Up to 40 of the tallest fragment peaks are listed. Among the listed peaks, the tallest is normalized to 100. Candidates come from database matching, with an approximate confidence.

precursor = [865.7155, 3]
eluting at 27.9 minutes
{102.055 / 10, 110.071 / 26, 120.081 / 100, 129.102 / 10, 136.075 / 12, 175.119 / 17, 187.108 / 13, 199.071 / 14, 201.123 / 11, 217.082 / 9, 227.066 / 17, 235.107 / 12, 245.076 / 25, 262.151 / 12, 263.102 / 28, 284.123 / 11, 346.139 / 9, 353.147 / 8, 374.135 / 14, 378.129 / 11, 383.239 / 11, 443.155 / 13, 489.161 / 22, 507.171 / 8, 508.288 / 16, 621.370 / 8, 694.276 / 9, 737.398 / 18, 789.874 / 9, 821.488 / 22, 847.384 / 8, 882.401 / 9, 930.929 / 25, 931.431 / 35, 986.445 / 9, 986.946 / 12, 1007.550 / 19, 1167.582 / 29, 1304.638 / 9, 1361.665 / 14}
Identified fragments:
- y1 +R, 175.119
- y2 +S, 262.151
- y4 +FV, 508.288
- y5 +I, 621.370
- y7 +SL, 821.488
- y9 +AD, 1007.550
- y10 +C[Carbamidomethyl], 1167.582
- y11 +H, 1304.638
- y12 +G, 1361.665
- y16++, 882.401
- y17++ +P, 930.929
- b2 +ED, 245.076
- b4 +FD, 507.171
- y18-H2O++, 986.445
- y18-NH3++, 986.946
- b2-H2O, 227.066
- b3-H2O, 374.135
- b4-H2O, 489.161
- a1, 102.055
- a2, 217.082
- VS internal, 187.108
- SL internal, 201.123
- DF-CO internal, 235.107
- DF internal, 263.102
- PAD internal, 284.123
- DFD internal, 378.129
- imm H, 110.071
- imm F, 120.081
- y17++ iso1, 931.431
Potential peptides: {"EDFDVEPADSEGHC[Carbamidomethyl]ADSLIFVSR": "99%"}
Modified residues: carbamidomethylation on C14; Monoisotopic mass: 2594.1231 Da; Bonds covered: 13 of 22; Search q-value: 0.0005; Protein's organism: Equus caballus; Precursor neutral mass: 2594.125 Da

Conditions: Species of origin: Equus caballus. Conditions of this sample: material: synovial fluid; extract: ProteoMiner depleted. The digesting enzyme was trypsin. The mass spectrometer used for acquisition was Q Exactive.